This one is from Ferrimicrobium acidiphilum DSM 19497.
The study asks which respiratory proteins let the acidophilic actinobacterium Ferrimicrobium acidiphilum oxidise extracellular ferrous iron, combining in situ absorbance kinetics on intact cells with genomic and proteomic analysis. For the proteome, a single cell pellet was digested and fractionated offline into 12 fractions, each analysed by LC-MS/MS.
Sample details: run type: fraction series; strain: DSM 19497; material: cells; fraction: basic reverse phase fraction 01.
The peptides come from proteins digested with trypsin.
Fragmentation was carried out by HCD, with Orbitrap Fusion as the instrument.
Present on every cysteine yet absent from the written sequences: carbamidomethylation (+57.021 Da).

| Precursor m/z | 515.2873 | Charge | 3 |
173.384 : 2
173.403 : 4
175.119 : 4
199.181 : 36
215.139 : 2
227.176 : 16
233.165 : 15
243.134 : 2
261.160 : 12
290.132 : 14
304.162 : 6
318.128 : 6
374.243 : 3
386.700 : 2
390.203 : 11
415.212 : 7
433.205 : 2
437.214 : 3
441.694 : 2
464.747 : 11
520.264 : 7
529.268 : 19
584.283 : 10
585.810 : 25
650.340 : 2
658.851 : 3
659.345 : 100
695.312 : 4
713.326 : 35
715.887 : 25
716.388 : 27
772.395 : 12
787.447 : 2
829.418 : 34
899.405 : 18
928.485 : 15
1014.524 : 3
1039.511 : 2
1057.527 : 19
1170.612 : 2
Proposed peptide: ILFIEVGPNKEQ(+0.98)R
ID confidence: very strong, 99%
Not ruled out: none found
PTMs: deamidation on Q12
Molecular formula: C70H114N18O21
Precursor error: -0.3 ppm
Explained intensity: 80%
Bonds covered: 10 of 12
Protein match: ATP-binding protein (FEAC_18530, A0A0D8FTV0)
Protein positions: 59-71
Species: Ferrimicrobium acidiphilum
Explained peaks:
* 175.119 = y(1)
* 199.181 = a(2)
* 215.139 = internal-IE-CO
* 227.176 = b(2)
* 233.165 = internal-LF-CO
* 243.134 = internal-IE
* 261.160 = internal-LF
* 304.162 = y(2)
* 374.243 = b(3)
* 386.700 = y(6)^2
* 390.203 = internal-FIE
* 415.212 = y(7)^2
* 433.205 = y(3)
* 464.747 = y(8)^2
* 520.264 = y(9)-H2O^2
* 529.268 = y(9)^2
* 585.810 = y(10)^2
* 650.340 = y(11)-H2O^2
* 659.345 = y(11)^2
* 715.887 = y(12)^2
* 716.388 = y(12)^2 13C
* 772.395 = y(6)
* 829.418 = y(7)
* 928.485 = y(8)
* 1039.511 = y(9)-H2O
* 1057.527 = y(9)
* 1170.612 = y(10)